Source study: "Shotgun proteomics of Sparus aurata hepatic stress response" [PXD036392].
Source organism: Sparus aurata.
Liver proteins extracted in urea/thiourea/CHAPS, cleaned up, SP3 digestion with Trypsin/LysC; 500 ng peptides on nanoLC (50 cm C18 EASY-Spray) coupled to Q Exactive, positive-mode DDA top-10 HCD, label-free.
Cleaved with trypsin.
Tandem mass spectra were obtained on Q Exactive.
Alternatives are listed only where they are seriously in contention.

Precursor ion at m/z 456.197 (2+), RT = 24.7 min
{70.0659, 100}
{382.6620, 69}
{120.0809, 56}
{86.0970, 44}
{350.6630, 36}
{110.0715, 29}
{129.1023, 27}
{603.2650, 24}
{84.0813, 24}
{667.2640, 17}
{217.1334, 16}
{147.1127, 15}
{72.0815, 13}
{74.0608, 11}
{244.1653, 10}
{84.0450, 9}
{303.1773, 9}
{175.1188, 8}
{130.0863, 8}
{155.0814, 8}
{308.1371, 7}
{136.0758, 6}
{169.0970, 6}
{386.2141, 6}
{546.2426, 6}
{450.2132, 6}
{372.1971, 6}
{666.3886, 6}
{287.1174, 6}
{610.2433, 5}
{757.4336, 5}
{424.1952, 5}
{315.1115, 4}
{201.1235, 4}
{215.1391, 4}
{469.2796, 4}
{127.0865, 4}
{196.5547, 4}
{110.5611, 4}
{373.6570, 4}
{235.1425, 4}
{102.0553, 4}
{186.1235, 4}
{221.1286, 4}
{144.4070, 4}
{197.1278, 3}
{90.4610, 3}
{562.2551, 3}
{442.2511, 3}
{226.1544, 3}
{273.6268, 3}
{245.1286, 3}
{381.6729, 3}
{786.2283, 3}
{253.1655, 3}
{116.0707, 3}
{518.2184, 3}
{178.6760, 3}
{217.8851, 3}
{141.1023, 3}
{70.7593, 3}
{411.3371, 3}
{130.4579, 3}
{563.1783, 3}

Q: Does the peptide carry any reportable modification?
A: Yes, it bears carbamidomethylation on C4 and oxidation on M5.

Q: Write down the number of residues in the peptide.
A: Its length is 8 residues.

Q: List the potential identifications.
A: FPGC[Carbamidomethyl]M[Oxidation]AGR
Confidence: firm

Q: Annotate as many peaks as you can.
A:
* 175.1188 = y1
* 303.1773 = y3
* 450.2132 = y4
* 610.2433 = y5
* 667.2640 = y6
* 382.6620 = y7^2
* 245.1286 = b2
* 386.2141 = y4-CH4SO
* 546.2426 = y5-CH4SO
* 603.2650 = y6-CH4SO
* 350.6630 = y7-CH4SO^2
* 217.1334 = a2
* 424.1952 = precursor-CH4SO^2
* 127.0865 = PG-CO internal
* 155.0814 = PG internal
* 315.1115 = PGC[Carbamidomethyl] internal
* 70.0659 = imm. P
* 120.0809 = imm. F